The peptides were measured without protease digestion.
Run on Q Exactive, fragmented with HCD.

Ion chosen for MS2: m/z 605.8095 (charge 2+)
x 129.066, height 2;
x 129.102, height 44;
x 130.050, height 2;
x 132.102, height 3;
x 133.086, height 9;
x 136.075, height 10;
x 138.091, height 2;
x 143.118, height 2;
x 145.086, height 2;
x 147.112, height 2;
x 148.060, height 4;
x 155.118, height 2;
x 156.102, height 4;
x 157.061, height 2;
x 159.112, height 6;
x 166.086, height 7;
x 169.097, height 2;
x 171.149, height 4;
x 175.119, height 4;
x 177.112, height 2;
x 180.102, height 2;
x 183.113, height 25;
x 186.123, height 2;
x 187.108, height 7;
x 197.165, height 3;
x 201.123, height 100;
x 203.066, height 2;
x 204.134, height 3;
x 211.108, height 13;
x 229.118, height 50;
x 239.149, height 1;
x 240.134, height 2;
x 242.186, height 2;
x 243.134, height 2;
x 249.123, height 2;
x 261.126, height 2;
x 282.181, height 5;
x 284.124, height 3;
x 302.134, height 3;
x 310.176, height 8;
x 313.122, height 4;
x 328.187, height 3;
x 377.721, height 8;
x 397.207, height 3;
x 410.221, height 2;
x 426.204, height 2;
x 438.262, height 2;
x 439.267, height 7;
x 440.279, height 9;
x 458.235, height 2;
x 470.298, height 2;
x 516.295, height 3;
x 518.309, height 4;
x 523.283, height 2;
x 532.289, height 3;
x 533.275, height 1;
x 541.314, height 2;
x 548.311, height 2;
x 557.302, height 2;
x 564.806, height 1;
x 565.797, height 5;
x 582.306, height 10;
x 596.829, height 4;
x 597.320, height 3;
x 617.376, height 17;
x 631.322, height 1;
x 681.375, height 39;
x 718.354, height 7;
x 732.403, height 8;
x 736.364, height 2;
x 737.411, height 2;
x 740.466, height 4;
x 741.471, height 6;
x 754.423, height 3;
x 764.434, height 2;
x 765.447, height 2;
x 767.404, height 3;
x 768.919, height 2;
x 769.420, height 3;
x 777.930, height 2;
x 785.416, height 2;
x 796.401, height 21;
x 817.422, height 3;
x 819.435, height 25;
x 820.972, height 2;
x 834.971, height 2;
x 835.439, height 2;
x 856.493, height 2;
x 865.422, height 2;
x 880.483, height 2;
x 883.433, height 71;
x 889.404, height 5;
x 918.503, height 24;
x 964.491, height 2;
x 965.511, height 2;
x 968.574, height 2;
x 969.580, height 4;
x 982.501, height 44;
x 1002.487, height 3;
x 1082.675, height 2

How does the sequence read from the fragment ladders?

The precursor ion at m/z 605.8095 carries charge 2+, so its neutral mass is 1209.604 Da.

y ions in order from the C-terminus, measured from water plus a proton (19.018):
y1 166.086: +147.068 = F
y2 313.122: +147.036 = M(+15.99)
y3 426.204: +113.082 = L/I
y4 582.306: +156.102 = R
y5 681.375: +99.069 = V
y6 796.401: +115.026 = D
y7 883.433: +87.032 = S
y8 982.501: +99.068 = V
From the final y ion to the whole peptide (MH+): 228.11 = possibly D + L/I, or E + V, or M + P (order not shown)

Take a proton (1.007) as the start and read the b series from the N-terminus:
b2 229.118: +228.111 = possibly D + L/I, or E + V, or M + P (order not shown)
b3 328.187: +99.069 = V
b? 785.416: +457.229 = a stretch that the mass alone does not identify
From the last b ion up to MH+ less water: 407.19 = a stretch that the mass alone does not identify

Combined: {228.111}VSDVRLM[Oxidation]F. These steps give only the mass of each gap. L stands for leucine or isoleucine, which have the same mass.

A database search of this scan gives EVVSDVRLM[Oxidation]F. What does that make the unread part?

228.111 = EV (calculated 228.111)
Total: 1209.606 Da calculated, 1209.604 Da from the precursor.

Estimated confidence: near certain
Fragment annotation: [(201.123, "a2"), (883.433, "y7"), (229.118, "b2"), (982.501, "y8"), (681.375, "y5"), (819.435, "y7-CH4SO"), (918.503, "y8-CH4SO"), (796.401, "y6"), (617.376, "y5-CH4SO"), (211.108, "b2-H2O"), (582.306, "y4"), (732.403, "y6-CH4SO"), (310.176, "b3-H2O"), (187.108, "int(VS)"), (166.086, "y1"), (159.112, "int(VS-CO)"), (518.309, "y4-CH4SO"), (313.122, "y2"), (328.187, "b3"), (767.404, "b7-H2O"), (397.207, "b4-H2O"), (532.289, "y9-H2O++"), (516.295, "int(VRLM[Oxidation])"), (302.134, "int(VSD)"), (284.124, "int(VSD-H2O)"), (865.422, "y7-H2O"), (880.483, "b8-H2O"), (964.491, "y8-H2O"), (169.097, "int(VS-H2O)"), (249.123, "y2-CH4SO"), (785.416, "b7"), (458.235, "int(SDVR)"), (203.066, "int(SD)"), (261.126, "int(LM[Oxidation])"), (426.204, "y3")]